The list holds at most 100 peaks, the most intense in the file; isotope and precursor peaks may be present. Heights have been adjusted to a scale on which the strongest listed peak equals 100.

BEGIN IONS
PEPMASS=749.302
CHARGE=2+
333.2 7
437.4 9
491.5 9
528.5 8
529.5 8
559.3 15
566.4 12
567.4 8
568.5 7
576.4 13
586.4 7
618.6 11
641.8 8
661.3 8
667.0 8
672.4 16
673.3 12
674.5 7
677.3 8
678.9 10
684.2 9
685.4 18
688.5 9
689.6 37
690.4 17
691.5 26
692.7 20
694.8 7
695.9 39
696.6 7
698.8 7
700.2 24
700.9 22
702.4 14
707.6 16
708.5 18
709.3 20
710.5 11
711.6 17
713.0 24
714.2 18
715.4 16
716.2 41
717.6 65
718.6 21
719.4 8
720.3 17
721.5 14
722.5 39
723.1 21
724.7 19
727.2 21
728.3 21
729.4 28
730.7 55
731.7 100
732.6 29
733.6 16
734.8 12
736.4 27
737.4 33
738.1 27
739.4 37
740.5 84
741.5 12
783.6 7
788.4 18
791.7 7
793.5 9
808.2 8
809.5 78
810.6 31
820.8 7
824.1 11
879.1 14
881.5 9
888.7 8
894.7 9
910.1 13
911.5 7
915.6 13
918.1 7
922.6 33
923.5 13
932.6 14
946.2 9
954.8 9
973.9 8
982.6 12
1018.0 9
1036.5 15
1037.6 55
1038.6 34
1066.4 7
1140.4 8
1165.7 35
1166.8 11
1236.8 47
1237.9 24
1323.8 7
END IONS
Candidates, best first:
* NM[+15.9949]AQDINEEM[+15.9949]DR (99%)
Mods: oxidation on M2 and oxidation on M10
Theoretical neutral mass: 1496.5872 Da
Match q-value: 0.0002
Order taken from the database: N1-M2, N7-E8, M10-D11
Labelled peaks:
740.5,precursor-H2O 2+
809.5,y6
1037.6,y8
1236.8,y10
689.6,b6
1165.7,y9
1038.6,y8 isotope
922.6,y7
810.6,y6 isotope
1237.9,y10 isotope
559.3,b5-NH3
932.6,b8
923.5,y7 isotope
915.6,b8-NH3
576.4,b5
566.4,y4
1166.8,y9 isotope
437.4,y3
333.2,b3
791.7,y6-H2O
1323.8,b11

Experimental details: The sample material stems from Selaginella moellendorffii. Sample details: run type: fraction series; material: green tissue; extract: native protein extract, size exclusion chromatography; fraction: SEC fraction 05. Enzyme: trypsin. For these measurements the instrument was Orbitrap Fusion Lumos. Fragment tolerance: 0.5 m/z.